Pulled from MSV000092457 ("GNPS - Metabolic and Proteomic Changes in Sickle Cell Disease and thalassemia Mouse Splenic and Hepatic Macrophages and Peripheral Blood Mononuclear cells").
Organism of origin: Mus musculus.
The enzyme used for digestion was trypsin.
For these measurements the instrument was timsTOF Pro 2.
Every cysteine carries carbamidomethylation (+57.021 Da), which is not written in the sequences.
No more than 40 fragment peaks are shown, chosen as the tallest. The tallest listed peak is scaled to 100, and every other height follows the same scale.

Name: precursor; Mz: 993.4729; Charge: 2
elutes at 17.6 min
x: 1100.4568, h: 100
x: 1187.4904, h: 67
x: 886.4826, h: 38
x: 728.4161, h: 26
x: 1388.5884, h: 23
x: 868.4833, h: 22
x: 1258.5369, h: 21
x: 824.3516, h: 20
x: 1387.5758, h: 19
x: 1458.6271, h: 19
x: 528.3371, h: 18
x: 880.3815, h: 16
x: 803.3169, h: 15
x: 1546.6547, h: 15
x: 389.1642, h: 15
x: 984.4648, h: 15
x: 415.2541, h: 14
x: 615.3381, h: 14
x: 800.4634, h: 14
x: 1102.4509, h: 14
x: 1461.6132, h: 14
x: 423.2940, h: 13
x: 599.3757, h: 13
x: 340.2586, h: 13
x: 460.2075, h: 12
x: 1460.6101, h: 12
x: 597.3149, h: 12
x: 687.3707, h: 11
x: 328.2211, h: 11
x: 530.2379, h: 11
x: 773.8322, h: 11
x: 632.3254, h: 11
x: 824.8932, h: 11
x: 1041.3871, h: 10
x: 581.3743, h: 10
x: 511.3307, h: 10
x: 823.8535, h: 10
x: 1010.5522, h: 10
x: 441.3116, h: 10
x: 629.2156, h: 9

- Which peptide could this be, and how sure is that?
  LIITSAEASPAECCQHAK
Probability: 99%
Lower-ranked matches: none close

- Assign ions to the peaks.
  1100.4568 = y9; 1187.4904 = y10; 886.4826 = b9; 728.4161 = b7; 1388.5884 = y12 M+1; 868.4833 = b9-H2O; 1258.5369 = y11; 1387.5758 = y12; 1458.6271 = y13; 528.3371 = b5; 880.3815 = y16++; 803.3169 = y6; 389.1642 = int(TSAE); 984.4648 = p-H2O++; 415.2541 = int(IITS); 423.2940 = b4-H2O; 599.3757 = b6; 340.2586 = b3; 328.2211 = int(IIT); 581.3743 = b6-H2O; 823.8535 = y15++; 441.3116 = b4

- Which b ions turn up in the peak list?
  b3, b4, b5, b6, b7 and b9.

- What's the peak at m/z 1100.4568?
  At m/z 1100.4568: y9, corresponding to the last 9 residues (PAECCQHAK), charge 1+.